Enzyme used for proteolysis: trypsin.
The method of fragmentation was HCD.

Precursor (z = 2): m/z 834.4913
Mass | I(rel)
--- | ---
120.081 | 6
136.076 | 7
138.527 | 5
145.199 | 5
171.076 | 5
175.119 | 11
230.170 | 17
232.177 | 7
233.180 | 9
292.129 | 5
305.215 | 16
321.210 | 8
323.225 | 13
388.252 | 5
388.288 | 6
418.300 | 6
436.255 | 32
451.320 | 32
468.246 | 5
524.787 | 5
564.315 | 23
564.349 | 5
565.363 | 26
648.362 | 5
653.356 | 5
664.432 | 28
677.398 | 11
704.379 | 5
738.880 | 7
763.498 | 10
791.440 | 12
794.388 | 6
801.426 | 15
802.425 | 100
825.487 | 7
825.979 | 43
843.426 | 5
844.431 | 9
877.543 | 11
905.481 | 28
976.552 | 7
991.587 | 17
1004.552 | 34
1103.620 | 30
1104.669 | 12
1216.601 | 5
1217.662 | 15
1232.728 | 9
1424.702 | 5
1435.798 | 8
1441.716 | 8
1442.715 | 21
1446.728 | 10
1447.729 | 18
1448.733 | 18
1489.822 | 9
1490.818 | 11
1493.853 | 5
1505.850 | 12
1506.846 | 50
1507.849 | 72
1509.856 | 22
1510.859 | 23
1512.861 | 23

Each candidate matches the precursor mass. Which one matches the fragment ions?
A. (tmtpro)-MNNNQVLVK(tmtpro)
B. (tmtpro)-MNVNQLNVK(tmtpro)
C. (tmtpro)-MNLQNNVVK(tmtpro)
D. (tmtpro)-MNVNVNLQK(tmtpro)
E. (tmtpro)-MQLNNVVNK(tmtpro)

E; (tmtpro)-MQLNNVVNK(tmtpro).

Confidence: 99%
Fragment ions: cleaved tag at 305.22 | b1+ at 436.26 | y1+ at 451.32 | b2+ at 564.32 | y2+ at 565.36 | y3+ at 664.43 | b3+ at 677.40 | y4+ at 763.50 | b4+ at 791.44 | p-H2O++ at 825.49 | p-NH3++ at 825.98 | y5+ at 877.54 | b5+ at 905.48 | a6+ at 976.55 | y6+ at 991.59 | b6+ at 1004.55 | b7+ at 1103.62 | y7+ at 1104.67 | b8+ at 1217.66 | y8+ at 1232.73